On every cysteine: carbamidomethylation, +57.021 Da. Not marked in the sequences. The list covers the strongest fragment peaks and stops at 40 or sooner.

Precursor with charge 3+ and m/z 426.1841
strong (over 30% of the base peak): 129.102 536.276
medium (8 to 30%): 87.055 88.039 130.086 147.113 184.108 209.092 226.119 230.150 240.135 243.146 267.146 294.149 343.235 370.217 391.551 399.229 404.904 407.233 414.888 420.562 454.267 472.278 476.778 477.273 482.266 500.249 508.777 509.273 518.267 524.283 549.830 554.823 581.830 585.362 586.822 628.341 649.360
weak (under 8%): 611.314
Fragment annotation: none
Proposed sequence: not identified

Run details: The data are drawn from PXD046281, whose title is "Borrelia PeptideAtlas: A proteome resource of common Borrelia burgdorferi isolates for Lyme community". Sample organism: Borreliella burgdorferi. Conditions of this sample: run type: fraction series; strain: B31-5A4; extract: total proteome, high pH reversed-phase fractionation; fraction: fraction 1.